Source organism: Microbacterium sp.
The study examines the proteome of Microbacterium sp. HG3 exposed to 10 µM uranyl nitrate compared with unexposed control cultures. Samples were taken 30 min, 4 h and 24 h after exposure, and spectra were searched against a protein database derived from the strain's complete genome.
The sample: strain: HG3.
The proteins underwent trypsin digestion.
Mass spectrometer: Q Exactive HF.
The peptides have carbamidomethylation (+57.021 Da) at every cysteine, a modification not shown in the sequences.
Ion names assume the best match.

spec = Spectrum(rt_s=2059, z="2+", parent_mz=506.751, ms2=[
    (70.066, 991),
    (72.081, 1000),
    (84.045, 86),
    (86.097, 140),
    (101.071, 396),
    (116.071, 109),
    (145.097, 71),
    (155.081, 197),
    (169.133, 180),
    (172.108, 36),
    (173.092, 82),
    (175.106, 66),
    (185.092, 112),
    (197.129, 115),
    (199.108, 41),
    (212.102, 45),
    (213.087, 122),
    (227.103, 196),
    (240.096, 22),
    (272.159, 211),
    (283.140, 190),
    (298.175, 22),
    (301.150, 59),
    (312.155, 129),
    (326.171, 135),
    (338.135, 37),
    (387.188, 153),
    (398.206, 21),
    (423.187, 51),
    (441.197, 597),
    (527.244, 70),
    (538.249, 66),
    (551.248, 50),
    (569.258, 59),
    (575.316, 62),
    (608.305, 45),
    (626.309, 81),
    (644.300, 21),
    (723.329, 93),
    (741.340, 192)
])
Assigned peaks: 72.08 is immonium V; 70.07 is immonium P; 441.20 is internal-PEVD; 101.07 is immonium Q; 272.16 is y3; 155.08 is b2-18; 227.10 is internal-PE; 741.34 is b7; 283.14 is b3-18; 169.13 is internal-PV-28; 387.19 is y4; 326.17 is internal-PEV; 312.16 is internal-VDP; 213.09 is internal-DP; 197.13 is internal-PV; 185.09 is internal-DP-28; 723.33 is b7-18; 84.05 is immonium E-18; 173.09 is b2; 626.31 is b6; 145.10 is a2; 527.24 is b5; 538.25 is internal-PEVDP; 175.11 is y2; 301.15 is b3; 608.31 is b6-18; 199.11 is internal-PE-28; 398.21 is b4
Suggested sequence: ATQPEVDPVG
Certainty: confident, 99%
Lower-ranked matches: none in contention
Modifications: none; Monoisotopic mass: 1011.4873 Da; Bond coverage: 7 of 9; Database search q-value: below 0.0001; Source protein: Glutamate ABC transporter substrate-binding protein (NMQ05_06635, A0ACD4BA15); Position in protein: 296-305; Neutral mass: 1011.487 Da; Order not fixed by the main ion series: A1-T2, V9-G10